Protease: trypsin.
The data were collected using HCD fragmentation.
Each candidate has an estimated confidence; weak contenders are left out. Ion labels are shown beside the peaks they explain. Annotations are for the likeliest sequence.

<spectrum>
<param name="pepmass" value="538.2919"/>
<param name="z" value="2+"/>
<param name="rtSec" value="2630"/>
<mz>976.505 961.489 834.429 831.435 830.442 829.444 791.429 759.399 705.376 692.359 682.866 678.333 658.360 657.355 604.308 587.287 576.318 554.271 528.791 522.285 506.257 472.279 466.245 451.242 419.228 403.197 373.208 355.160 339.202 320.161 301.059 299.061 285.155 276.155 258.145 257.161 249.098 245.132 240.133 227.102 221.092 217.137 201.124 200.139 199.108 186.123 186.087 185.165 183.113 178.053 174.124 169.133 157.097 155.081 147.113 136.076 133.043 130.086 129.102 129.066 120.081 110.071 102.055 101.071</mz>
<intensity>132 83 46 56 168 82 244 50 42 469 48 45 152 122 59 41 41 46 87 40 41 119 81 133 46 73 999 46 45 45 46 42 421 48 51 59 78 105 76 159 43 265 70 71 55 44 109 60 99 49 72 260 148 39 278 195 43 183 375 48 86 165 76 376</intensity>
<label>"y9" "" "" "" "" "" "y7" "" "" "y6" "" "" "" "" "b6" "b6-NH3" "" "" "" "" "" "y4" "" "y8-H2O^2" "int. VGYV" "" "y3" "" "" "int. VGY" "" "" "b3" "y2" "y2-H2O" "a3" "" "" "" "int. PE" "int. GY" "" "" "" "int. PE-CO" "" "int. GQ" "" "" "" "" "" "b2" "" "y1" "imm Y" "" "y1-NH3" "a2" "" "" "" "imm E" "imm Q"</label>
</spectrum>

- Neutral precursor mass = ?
  Mass (neutral) 1074.569 Da, computed as (m/z − 1.00728) × 2.

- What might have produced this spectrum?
  VGQVGYVPEK (99%)

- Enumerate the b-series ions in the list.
  b2, b3 and b6.

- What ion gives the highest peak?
  The m/z 373.208 peak is y3, meaning the last 3 residues (PEK), charge 1+.